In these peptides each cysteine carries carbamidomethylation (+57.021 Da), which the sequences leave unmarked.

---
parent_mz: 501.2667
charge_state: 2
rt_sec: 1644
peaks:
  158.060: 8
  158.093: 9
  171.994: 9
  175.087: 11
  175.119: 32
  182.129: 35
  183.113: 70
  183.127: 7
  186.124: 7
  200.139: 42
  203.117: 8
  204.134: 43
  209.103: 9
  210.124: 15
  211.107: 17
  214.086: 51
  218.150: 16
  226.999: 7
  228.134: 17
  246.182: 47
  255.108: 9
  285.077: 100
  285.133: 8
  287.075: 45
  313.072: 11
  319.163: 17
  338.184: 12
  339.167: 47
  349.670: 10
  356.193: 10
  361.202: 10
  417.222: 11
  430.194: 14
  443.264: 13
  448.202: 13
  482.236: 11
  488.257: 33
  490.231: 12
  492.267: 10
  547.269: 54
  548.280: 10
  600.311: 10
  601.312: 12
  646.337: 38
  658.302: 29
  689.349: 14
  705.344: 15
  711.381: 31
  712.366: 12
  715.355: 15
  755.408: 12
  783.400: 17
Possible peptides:
1. QVQVVEDGK: firm
Molecular formula: C42H72N12O16 | Calculated monoisotopic mass: 1000.5189 Da | Precursor error: -0.1 ppm | Matched intensity: 32% | Protein match: Probable cytochrome c1 (PA4429, Q9HVY6) | Observed mass: 1000.519 Da | Order not shown by the fragments: Q1-V2, G8-K9
Fragment ions: 186.124 -> y2-H2O, 200.139 -> a2, 204.134 -> y2, 210.124 -> b2-H2O, 211.107 -> b2-NH3, 228.134 -> b2, 319.163 -> y3, 338.184 -> b3-H2O, 339.167 -> b3-NH3, 356.193 -> b3, 430.194 -> y4-H2O, 448.202 -> y4, 492.267 -> parent-H2O^2+, 547.269 -> y5, 646.337 -> y6

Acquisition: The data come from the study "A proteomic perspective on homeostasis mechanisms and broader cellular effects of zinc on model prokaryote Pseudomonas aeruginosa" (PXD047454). This sample is of Pseudomonas aeruginosa PAO1 origin. Proteins were digested with trypsin. Instrument: Q Exactive.